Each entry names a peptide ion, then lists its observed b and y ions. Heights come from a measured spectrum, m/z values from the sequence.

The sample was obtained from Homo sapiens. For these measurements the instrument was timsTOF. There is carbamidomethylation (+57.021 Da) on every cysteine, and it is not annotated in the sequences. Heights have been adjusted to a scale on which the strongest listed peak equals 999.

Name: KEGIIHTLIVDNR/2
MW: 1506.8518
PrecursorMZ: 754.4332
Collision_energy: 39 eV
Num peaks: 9
289.16 517 y2
428.25 381 b4
616.34 525 y5
678.39 390 b6
729.43 999 y6
830.47 406 y7
967.53 466 y8
1080.62 415 y9
1219.70 390 b11

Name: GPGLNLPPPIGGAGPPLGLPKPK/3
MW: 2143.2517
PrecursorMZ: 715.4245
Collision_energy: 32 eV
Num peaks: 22
212.10 564 b3
439.23 214 b5
469.31 492 y4
473.81 635 y9++
502.32 442 y10++
537.84 378 y11++
552.31 450 b6
594.86 592 y13++
639.42 243 y6
649.37 221 b7
699.93 885 y15++
746.42 892 b8
752.50 71 y7
796.98 757 y17++
849.56 385 y8
853.52 999 y18++
946.61 150 y9
995.60 492 y21++
1003.63 200 y10
1013.58 400 b11
1141.64 71 b13
1198.66 442 b14

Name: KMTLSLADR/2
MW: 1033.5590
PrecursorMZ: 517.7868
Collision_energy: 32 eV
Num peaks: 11
260.14 442 b2
361.18 351 y3
361.19 321 b3
474.27 557 y4
474.27 339 b4
561.30 400 y5
561.31 315 b5
674.38 993 y6
674.39 805 b6
775.43 999 y7
906.47 914 y8

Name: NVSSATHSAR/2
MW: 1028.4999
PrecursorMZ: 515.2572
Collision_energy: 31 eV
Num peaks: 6
333.19 702 y3
470.25 972 y4
571.29 378 y5
642.33 801 y6
729.36 873 y7
816.40 999 y8

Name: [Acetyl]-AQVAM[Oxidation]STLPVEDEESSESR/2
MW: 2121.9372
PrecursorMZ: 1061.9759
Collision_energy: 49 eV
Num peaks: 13
242.11 607 b2
341.18 599 b3
391.19 577 y3
412.22 530 b4
559.25 999 b5
565.26 553 y5
646.29 492 b6
823.34 546 y7
860.42 638 b8
1067.41 223 y9
1166.48 392 y10
1263.53 284 y11
1376.62 384 y12

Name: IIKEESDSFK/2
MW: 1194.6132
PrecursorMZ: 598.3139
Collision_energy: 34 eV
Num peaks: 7
294.18 999 y2
496.24 158 y4
583.27 591 y5
712.31 341 y6
841.36 866 y7
969.45 749 y8
1082.54 475 y9

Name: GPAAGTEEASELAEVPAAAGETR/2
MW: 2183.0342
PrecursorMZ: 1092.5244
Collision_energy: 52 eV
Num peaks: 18
297.16 829 b4
405.21 647 y3
584.27 840 b7
675.34 704 y7
713.31 420 b8
772.39 999 y8
784.35 568 b9
871.38 931 b10
871.46 647 y9
1000.51 556 y10
1071.54 636 y11
1113.51 749 b12
1184.54 601 b13
1184.63 965 y12
1313.59 102 b14
1313.67 227 y13
1400.70 545 y14
1600.78 114 y16

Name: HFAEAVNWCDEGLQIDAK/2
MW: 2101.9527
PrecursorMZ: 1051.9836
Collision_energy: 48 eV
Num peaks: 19
285.13 920 b2
333.18 574 y3
356.17 732 b3
446.26 534 y4
485.21 89 b4
556.25 554 b5
574.32 109 y5
655.32 702 b6
687.40 633 y6
744.43 455 y7
769.36 228 b7
873.47 594 y8
955.44 643 b8
988.49 495 y9
1115.47 277 b9
1148.53 999 y10
1230.50 317 b10
1448.65 198 y12
1547.72 109 y13

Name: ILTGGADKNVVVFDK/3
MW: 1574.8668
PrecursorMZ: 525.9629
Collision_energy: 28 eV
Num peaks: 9
409.21 523 y3
508.28 331 y4
567.81 999 y10++
607.34 274 y5
624.83 559 y12++
675.36 419 y13++
706.41 119 y6
731.90 797 y14++
820.46 600 y7

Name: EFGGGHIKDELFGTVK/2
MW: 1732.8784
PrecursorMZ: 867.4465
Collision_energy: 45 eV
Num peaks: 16
404.25 833 y4
448.18 569 b5
551.32 971 y5
585.24 763 b6
664.40 611 y6
698.33 749 b7
793.45 597 y7
908.47 999 y8
941.45 819 b9
1036.57 694 y9
1070.49 444 b10
1183.57 139 b11
1330.64 902 b12
1387.66 194 b13
1488.71 791 b14
1587.78 194 b15

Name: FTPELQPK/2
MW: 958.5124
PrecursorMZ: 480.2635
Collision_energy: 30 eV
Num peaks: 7
244.17 699 y2
249.12 999 b2
372.22 902 y3
485.31 902 y4
614.35 854 y5
711.40 999 y6
812.45 960 y7

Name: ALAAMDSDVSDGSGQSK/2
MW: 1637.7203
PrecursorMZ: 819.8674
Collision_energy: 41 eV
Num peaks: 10
327.20 666 b4
563.28 986 y6
660.30 973 b7
678.31 948 y7
765.34 577 y8
979.43 999 y10
1181.49 269 y12
1312.53 333 y13
1383.57 487 y14
1454.61 909 y15